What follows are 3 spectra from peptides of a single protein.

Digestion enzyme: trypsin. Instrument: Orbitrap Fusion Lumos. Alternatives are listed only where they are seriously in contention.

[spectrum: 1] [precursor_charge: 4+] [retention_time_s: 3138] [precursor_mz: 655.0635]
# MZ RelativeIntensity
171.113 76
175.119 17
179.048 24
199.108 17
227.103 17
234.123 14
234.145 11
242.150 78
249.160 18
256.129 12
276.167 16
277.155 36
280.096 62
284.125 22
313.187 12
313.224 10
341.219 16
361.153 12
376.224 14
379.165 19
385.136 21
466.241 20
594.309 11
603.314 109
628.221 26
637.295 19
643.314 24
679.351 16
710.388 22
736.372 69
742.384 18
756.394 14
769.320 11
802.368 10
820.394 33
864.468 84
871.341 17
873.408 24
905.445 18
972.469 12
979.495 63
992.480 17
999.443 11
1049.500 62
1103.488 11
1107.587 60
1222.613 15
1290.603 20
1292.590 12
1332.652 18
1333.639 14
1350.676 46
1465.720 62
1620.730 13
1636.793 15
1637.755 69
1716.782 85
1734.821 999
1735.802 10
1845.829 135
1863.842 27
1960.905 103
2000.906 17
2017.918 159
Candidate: AVAVAGMGPEPGDDQDKDKGNVYQR, secure, 99%
Fragment annotation: 171.113 is b2; 175.119 is y1; 199.108 is internal PE-CO; 227.103 is internal PE; 242.150 is b3; 284.125 is internal GPE; 313.224 is a4; 341.219 is b4; 385.136 is internal PGDD; 466.241 is y3; 628.221 is internal PGDDQD; 679.351 is y5; 736.372 is y6; 864.468 is y7; 979.495 is y8; 1103.488 is y20++; 1107.587 is y9; 1222.613 is y10; 1332.652 is y11-H2O; 1333.639 is y11-NH3; 1350.676 is y11; 1465.720 is y12; 1620.730 is b17-H2O; 1637.755 is y14; 1716.782 is y15-H2O; 1734.821 is y15; 1845.829 is y16-H2O; 1863.842 is y16; 1960.905 is y17; 2000.906 is y18-NH3; 2017.918 is y18

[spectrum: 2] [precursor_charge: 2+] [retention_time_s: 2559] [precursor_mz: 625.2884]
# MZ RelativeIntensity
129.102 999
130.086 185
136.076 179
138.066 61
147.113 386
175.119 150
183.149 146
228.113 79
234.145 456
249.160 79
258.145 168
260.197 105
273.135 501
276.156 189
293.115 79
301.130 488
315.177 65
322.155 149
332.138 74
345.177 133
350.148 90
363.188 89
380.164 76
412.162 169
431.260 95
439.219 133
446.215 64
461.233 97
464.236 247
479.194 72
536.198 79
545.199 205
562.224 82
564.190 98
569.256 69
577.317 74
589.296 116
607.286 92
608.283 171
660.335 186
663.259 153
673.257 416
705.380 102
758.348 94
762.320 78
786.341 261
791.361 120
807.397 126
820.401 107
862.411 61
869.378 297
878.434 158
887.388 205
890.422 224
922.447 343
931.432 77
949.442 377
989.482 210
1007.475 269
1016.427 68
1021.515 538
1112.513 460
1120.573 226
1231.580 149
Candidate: HYEDQLTESK, secure, 99%
Fragment annotation: 129.102 is y1-H2O; 130.086 is y1-NH3; 136.076 is imm. Y; 147.113 is y1; 234.145 is y2; 273.135 is a2; 293.115 is internal YE; 301.130 is b2; 345.177 is y3-H2O; 363.188 is y3; 412.162 is b3-H2O; 464.236 is y4; 536.198 is internal YEDQ; 545.199 is b4; 577.317 is y5; 673.257 is b5; 705.380 is y6; 758.348 is a6; 786.341 is b6; 820.401 is y7; 869.378 is b7-H2O; 887.388 is b7; 931.432 is y8-H2O; 949.442 is y8; 1016.427 is b8; 1112.513 is y9

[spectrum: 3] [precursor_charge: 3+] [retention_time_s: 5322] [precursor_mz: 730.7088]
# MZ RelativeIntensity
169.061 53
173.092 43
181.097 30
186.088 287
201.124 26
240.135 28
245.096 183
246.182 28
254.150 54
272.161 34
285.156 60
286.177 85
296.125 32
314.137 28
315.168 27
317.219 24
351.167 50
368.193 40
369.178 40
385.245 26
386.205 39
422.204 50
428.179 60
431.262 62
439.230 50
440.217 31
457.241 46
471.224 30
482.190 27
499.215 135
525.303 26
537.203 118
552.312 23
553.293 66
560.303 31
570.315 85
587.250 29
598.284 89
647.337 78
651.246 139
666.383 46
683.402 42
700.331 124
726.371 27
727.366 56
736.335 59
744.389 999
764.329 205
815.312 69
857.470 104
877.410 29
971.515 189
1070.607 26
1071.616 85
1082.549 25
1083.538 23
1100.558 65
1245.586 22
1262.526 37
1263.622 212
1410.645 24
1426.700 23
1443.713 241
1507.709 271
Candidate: ANVTALLPM(ox)YENLPSENAVK, secure, 99%
Fragment annotation: 169.061 is b2-NH3; 173.092 is internal TA; 186.088 is b2; 201.124 is internal VT; 245.096 is internal PM(ox); 246.182 is y2; 254.150 is internal VTA-H2O; 272.161 is internal VTA; 285.156 is b3; 286.177 is internal TAL; 296.125 is internal PSE-H2O; 314.137 is internal PSE; 315.168 is y6-H2O++; 317.219 is y3; 368.193 is b4-H2O; 369.178 is b4-NH3; 385.245 is internal VTAL; 386.205 is b4; 428.179 is internal PSEN; 431.262 is y4; 439.230 is b5-H2O; 440.217 is b5-NH3; 457.241 is b5; 499.215 is internal PSENA; 537.203 is internal PM(ox)YE; 552.312 is b6-H2O; 553.293 is b6-NH3; 560.303 is y5; 598.284 is internal PSENAV; 647.337 is y6; 651.246 is internal PM(ox)YEN; 666.383 is b7-NH3; 683.402 is b7; 727.366 is y7-NH3; 744.389 is y7; 764.329 is internal PM(ox)YENL; 857.470 is y8; 971.515 is y9; 1082.549 is y10-H2O; 1083.538 is y10-NH3; 1100.558 is y10; 1263.622 is y11; 1410.645 is y12; 1443.713 is y13-CH4SO; 1507.709 is y13

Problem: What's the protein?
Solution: Cytosol aminopeptidase domain-containing protein (g.27273, A0A1B6GLC1, Cuerna arida).

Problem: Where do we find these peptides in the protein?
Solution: AVAVAGMGPEPGDDQDKDKGNVYQR (4-28), HYEDQLTESK (78-87), ANVTALLPMYENLPSENAVK (238-257).

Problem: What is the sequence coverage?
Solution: 55 of 433 amino acid residues (13%).